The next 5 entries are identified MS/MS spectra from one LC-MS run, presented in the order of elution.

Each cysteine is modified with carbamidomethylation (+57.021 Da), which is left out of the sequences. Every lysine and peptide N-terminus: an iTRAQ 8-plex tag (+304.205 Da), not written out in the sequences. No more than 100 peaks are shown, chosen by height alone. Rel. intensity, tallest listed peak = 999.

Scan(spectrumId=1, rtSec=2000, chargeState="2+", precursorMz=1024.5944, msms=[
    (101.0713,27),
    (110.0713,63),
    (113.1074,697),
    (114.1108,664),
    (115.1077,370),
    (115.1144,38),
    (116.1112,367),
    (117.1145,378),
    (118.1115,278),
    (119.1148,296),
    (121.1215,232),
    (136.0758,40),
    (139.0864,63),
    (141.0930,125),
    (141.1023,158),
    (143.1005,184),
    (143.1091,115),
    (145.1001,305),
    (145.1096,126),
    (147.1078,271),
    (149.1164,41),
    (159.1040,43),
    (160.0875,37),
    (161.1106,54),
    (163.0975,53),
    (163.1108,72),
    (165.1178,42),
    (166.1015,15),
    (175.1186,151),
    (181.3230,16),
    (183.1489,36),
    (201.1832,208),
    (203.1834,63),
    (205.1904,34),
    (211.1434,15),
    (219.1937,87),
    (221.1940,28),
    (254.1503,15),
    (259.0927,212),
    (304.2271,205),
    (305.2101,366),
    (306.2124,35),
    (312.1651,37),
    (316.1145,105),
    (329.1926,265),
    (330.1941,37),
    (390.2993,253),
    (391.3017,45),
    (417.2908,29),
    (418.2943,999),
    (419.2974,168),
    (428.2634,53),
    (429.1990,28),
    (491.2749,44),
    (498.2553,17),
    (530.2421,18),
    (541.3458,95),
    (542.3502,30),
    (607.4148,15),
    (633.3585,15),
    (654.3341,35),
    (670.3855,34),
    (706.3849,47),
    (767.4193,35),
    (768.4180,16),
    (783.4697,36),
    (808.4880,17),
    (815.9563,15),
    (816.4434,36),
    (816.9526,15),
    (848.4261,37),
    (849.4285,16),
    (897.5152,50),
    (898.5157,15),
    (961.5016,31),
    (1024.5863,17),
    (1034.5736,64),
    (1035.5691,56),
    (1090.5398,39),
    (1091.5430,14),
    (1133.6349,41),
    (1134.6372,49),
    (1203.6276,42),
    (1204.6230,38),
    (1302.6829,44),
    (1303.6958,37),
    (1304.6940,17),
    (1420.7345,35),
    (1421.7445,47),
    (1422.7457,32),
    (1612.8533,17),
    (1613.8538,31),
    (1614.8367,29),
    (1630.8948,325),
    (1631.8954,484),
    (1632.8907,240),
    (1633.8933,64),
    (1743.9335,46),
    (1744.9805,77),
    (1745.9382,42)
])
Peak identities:
| m/z | ion |
|---|---|
| 175.1186 | y1 |
| 329.1926 | y3 |
| 428.2634 | y4 |
| 541.3458 | y5 |
| 670.3855 | y6 |
| 783.4697 | y7 |
| 897.5152 | y8 |
| 1034.5736 | y9 |
| 1133.6349 | y10 |
| 1420.7345 | y13 |
| 767.4193 | y14++ |
| 1630.8948 | y15 |
| 815.9563 | y15++ |
| 418.2943 | b1 |
| 633.3585 | b9++ |
| 312.1651 | y3-NH3 |
| 1612.8533 | y15-H2O |
| 1613.8538 | y15-NH3 |
| 390.2993 | a1 |
| 1024.5863 | precursor++ |
| 254.1503 | internal VPG |
| 498.2553 | internal PLGTE |
| 110.0713 | imm H |
| 305.2101 | intact tag |
| 113.1074 | tag reporter |
| 114.1108 | tag reporter |
| 115.1077 | tag reporter |
| 115.1144 | tag reporter |
| 116.1112 | tag reporter |
| 117.1145 | tag reporter |
| 118.1115 | tag reporter |
| 119.1148 | tag reporter |
| 121.1215 | tag reporter |
| 306.2124 | intact tag isotope |
| 330.1941 | y3 isotope |
| 391.3017 | a1 isotope |
| 419.2974 | b1 isotope |
| 542.3502 | y5 isotope |
| 898.5157 | y8 isotope |
| 1035.5691 | y9 isotope |
| 1134.6372 | y10 isotope |
| 1421.7445 | y13 isotope |
| 1422.7457 | y13 2nd isotope |
| 1631.8954 | y15 isotope |
| 1632.8907 | y15 2nd isotope |
| 1633.8933 | y15 3rd isotope |
Call: IPLGTEVHNIELVPGR
Est. probability: 0.99
Also possible: nothing close
Precursor mass error: +0.5 ppm; Bonds covered: 12 of 15; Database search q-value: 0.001

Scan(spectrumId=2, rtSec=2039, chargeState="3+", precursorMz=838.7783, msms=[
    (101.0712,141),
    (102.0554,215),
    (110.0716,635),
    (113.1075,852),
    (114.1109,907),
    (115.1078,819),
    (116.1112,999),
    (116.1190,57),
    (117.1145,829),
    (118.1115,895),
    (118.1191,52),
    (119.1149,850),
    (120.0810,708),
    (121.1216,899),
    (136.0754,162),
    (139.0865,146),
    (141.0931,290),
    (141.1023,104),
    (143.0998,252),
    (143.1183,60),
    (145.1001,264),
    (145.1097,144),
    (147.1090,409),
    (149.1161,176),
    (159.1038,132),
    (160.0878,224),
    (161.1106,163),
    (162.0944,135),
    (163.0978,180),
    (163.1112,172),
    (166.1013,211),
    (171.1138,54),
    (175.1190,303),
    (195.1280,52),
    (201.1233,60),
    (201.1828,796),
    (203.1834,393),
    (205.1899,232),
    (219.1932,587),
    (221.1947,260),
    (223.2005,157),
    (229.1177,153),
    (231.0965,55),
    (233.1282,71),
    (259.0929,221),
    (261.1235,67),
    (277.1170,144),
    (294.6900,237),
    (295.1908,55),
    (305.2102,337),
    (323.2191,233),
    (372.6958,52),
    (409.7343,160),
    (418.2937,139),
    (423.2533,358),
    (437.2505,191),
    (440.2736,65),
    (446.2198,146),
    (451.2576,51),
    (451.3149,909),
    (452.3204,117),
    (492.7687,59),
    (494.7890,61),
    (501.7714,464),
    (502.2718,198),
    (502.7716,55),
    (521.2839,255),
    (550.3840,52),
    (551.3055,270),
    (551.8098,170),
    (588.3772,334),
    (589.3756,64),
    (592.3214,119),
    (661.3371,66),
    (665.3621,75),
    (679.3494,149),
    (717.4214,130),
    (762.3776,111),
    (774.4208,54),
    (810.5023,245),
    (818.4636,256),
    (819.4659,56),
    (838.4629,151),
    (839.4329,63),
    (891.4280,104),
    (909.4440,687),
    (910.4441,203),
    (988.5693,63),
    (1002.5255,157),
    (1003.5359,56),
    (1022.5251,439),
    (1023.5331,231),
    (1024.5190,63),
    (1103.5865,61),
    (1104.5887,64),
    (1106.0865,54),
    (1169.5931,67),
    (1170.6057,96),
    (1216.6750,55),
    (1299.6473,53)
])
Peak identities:
| m/z | ion |
|---|---|
| 451.3149 | y1 |
| 588.3772 | y2 |
| 294.6900 | y2++ |
| 717.4214 | y3 |
| 818.4636 | y4 |
| 409.7343 | y4++ |
| 988.5693 | y6 |
| 494.7890 | y6++ |
| 1103.5865 | y7 |
| 1216.6750 | y8 |
| 521.2839 | b2 |
| 592.3214 | b3 |
| 679.3494 | b4 |
| 909.4440 | b6 |
| 1022.5251 | b7 |
| 1169.5931 | b8 |
| 661.3371 | b4-H2O |
| 891.4280 | b6-H2O |
| 102.0554 | imm E |
| 110.0716 | imm H |
| 305.2102 | intact tag |
| 113.1075 | tag reporter |
| 114.1109 | tag reporter |
| 115.1078 | tag reporter |
| 116.1112 | tag reporter |
| 116.1190 | tag reporter |
| 117.1145 | tag reporter |
| 118.1115 | tag reporter |
| 118.1191 | tag reporter |
| 119.1149 | tag reporter |
| 121.1216 | tag reporter |
| 295.1908 | y2++ isotope |
| 452.3204 | y1 isotope |
| 589.3756 | y2 isotope |
| 819.4659 | y4 isotope |
| 910.4441 | b6 isotope |
| 1023.5331 | b7 isotope |
| 1104.5887 | y7 isotope |
| 1170.6057 | b8 isotope |
Call: TDASTEIFELDGITEHK
Est. probability: 0.99
Also possible: nothing close
Precursor mass error: +0.8 ppm; Bonds covered: 13 of 16; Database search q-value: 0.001

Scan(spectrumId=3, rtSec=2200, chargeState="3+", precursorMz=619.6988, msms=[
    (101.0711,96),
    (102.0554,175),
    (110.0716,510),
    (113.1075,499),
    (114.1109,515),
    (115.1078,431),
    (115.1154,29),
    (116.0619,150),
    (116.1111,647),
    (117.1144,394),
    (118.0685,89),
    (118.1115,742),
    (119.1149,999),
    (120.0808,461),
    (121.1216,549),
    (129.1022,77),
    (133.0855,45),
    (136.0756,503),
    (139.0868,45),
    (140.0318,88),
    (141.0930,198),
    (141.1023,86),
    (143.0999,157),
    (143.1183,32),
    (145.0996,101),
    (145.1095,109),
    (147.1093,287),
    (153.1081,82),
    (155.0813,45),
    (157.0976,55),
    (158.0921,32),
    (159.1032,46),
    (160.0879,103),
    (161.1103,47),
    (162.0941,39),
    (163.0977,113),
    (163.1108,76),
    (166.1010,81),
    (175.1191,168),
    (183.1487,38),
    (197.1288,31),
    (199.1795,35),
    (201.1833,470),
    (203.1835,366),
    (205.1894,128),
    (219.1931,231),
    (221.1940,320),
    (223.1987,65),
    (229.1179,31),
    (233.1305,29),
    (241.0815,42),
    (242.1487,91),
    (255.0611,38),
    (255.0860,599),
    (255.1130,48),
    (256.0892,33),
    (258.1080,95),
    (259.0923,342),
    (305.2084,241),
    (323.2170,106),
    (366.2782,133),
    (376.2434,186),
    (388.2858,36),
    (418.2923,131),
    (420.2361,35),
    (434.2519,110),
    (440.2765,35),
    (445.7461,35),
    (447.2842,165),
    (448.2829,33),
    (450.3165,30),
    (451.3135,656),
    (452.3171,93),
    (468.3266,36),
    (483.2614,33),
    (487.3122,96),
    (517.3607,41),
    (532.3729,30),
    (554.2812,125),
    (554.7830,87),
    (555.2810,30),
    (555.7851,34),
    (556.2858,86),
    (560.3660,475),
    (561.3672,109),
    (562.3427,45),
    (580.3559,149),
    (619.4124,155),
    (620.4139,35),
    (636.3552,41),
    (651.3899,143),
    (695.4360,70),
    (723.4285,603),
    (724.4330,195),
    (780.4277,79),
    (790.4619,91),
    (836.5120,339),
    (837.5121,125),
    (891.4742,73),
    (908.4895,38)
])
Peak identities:
| m/z | ion |
|---|---|
| 451.3135 | y1 |
| 580.3559 | y2 |
| 651.3899 | y3 |
| 780.4277 | y4 |
| 908.4895 | y5 |
| 376.2434 | b1 |
| 447.2842 | b2 |
| 560.3660 | b3 |
| 723.4285 | b4 |
| 836.5120 | b5 |
| 562.3427 | y2-H2O |
| 891.4742 | y5-NH3 |
| 445.7461 | y5-H2O++ |
| 532.3729 | a3 |
| 695.4360 | a4 |
| 101.0711 | imm Q |
| 102.0554 | imm E |
| 136.0756 | imm Y |
| 305.2084 | intact tag |
| 113.1075 | tag reporter |
| 114.1109 | tag reporter |
| 115.1078 | tag reporter |
| 115.1154 | tag reporter |
| 116.1111 | tag reporter |
| 117.1144 | tag reporter |
| 118.1115 | tag reporter |
| 119.1149 | tag reporter |
| 121.1216 | tag reporter |
| 452.3171 | y1 isotope |
| 561.3672 | b3 isotope |
| 724.4330 | b4 isotope |
| 837.5121 | b5 isotope |
Call: AALYIIQEAEK
Est. probability: 0.99
Also possible: nothing close
Precursor mass error: -6.6 ppm; Bonds covered: 10 of 10; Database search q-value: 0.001

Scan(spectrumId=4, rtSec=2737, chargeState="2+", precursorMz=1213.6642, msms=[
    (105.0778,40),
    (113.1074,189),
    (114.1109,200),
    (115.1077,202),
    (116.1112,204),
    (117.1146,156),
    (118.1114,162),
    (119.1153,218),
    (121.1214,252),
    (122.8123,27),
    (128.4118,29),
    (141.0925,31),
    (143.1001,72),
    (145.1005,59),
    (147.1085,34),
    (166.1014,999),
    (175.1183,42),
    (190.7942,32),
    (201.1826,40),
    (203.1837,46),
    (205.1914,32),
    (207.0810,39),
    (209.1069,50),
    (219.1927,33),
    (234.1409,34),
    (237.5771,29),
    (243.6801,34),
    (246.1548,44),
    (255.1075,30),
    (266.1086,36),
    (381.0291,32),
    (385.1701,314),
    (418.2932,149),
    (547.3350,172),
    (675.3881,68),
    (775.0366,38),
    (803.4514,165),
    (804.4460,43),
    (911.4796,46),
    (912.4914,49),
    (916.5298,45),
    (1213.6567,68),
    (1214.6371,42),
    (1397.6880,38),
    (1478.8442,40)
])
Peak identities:
| m/z | ion |
|---|---|
| 175.1183 | y1 |
| 246.1548 | y2 |
| 911.4796 | y7 |
| 1397.6880 | y12 |
| 418.2932 | b1 |
| 547.3350 | b2 |
| 675.3881 | b3 |
| 803.4514 | b4 |
| 916.5298 | b5 |
| 1213.6567 | precursor++ |
| 113.1074 | tag reporter |
| 114.1109 | tag reporter |
| 115.1077 | tag reporter |
| 116.1112 | tag reporter |
| 117.1146 | tag reporter |
| 118.1114 | tag reporter |
| 119.1153 | tag reporter |
| 121.1214 | tag reporter |
Call: LEQQILATAQDIQTWHAR
Est. probability: 0.99
Also possible: nothing close
Precursor mass error: +4.9 ppm; Bonds covered: 9 of 17; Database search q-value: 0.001

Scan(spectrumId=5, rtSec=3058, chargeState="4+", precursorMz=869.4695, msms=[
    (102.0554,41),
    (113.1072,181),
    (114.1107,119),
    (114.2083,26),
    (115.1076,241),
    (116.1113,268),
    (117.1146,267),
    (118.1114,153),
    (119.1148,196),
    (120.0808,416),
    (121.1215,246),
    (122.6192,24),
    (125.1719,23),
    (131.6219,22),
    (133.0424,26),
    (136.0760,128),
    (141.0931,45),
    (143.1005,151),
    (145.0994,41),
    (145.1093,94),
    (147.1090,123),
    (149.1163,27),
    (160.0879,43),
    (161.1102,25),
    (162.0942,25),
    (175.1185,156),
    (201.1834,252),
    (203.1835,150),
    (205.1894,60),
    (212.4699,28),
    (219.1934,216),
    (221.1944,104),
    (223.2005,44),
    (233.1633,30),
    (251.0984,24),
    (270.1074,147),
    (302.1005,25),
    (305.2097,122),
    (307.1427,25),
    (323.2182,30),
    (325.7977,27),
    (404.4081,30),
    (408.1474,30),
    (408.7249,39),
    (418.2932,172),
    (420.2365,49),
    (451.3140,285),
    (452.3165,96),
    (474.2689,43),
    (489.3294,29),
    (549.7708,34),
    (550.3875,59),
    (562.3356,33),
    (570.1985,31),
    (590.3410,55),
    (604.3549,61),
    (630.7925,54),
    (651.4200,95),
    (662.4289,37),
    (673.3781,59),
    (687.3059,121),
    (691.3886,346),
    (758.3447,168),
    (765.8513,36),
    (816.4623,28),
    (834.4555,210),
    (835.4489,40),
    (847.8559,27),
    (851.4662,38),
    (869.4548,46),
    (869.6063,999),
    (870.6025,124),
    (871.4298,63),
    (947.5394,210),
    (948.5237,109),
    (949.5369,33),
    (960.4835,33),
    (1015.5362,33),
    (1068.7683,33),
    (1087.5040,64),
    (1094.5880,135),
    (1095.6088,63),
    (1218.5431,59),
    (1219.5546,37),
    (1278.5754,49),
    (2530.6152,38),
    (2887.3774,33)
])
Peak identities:
| m/z | ion |
|---|---|
| 451.3140 | y1 |
| 550.3875 | y2 |
| 851.4662 | y5 |
| 418.2932 | b1 |
| 489.3294 | b2 |
| 604.3549 | b3 |
| 834.4555 | b5 |
| 947.5394 | b6 |
| 1094.5880 | b7 |
| 549.7708 | y7-NH3++ |
| 102.0554 | imm E |
| 136.0760 | imm Y |
| 305.2097 | intact tag |
| 113.1072 | tag reporter |
| 114.1107 | tag reporter |
| 115.1076 | tag reporter |
| 116.1113 | tag reporter |
| 117.1146 | tag reporter |
| 118.1114 | tag reporter |
| 119.1148 | tag reporter |
| 121.1215 | tag reporter |
| 452.3165 | y1 isotope |
Call: LADTELFIEVEKDFTTYGDEVK
Est. probability: 0.90
Also possible: nothing close
Precursor mass error: -2.8 ppm; Bonds covered: 9 of 21; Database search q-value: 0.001

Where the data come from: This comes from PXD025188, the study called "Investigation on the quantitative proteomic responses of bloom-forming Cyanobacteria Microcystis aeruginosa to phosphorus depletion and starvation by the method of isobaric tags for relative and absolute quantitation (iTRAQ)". Taxonomy: Microcystis aeruginosa. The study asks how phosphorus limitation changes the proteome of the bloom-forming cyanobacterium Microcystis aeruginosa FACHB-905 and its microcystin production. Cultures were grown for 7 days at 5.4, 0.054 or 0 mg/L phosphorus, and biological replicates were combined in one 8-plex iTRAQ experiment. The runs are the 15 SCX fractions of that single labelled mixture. Sample conditions: strain: FACHB-905; material: cells; medium: BG-11 with varied phosphorus; time: 7 days; mixed conditions: phosphorus 5.4 mg/L (2 replicates), 0.054 mg/L (3 replicates), 0 mg/L (3 replicates); fraction: SCX fraction 10. Proteins were subjected to digestion with trypsin. Acquisition: HCD on Q Exactive HF.